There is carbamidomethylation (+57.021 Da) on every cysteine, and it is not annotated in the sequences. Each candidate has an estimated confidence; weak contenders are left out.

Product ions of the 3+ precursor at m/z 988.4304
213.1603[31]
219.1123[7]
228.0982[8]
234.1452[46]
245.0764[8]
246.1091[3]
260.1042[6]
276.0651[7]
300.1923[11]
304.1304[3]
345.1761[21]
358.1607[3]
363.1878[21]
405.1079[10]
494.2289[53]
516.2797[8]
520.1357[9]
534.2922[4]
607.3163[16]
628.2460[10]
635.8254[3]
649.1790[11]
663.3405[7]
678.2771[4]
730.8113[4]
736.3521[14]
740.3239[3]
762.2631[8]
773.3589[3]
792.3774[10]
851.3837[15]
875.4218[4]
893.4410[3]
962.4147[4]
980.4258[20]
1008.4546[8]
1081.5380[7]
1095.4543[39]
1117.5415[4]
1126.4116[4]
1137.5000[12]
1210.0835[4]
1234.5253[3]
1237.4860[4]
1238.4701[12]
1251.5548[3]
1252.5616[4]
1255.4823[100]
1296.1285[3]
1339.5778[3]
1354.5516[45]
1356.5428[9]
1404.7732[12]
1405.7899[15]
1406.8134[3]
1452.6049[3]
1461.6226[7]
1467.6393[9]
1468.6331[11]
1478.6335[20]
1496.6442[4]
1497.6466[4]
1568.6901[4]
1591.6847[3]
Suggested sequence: VLSSFEETDENSGTLVCDEDEIMESK
Confidence: 0.99
Formula: C121H191N29O53S2
Precursor mass error: +3.7 ppm
Matched intensity: 79%
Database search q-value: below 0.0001
Protein: Aspartokinase (Pden_0862, A1B0C9)
Location: 229-254
Species: Paracoccus denitrificans
Neutral mass: 2962.269 Da
Order not shown by the fragments: V1-L2, S4-F5, T8-D9, N11-G13, S25-K26
Fragment ions:
mz,ion
234.1452,y2
363.1878,y3
494.2289,y4
607.3163,y5
736.3521,y6
851.3837,y7
980.4258,y8
1095.4543,y9
1255.4823,y10
628.2460,y10^2
1354.5516,y11
1467.6393,y12
1568.6901,y13
213.1603,b2
300.1923,b3
534.2922,b5
663.3405,b6
792.3774,b7
1008.4546,b9
1137.5000,b10
1496.6442,b14
345.1761,y3-H2O
962.4147,y8-H2O
516.2797,b5-H2O
875.4218,b8-H2O
1234.5253,b11-NH3
1478.6335,b14-H2O
228.0982,SGT-H2O internal
245.0764,DE internal
246.1091,SGT internal
276.0651,CD internal
358.1607,DEI internal
405.1079,CDE internal
520.1357,CDED internal
1468.6331,y12+i
1497.6466,b14+i

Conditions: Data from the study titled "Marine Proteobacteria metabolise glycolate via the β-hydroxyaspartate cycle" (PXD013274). The sample was obtained from Paracoccus denitrificans PD1222. Sample details: strain: PD1222; material: cells; time: mid-exponential phase; extract: SDS lysate, tryptic peptides (SP3). The proteins had been digested by trypsin. Acquisition was done on Q Exactive.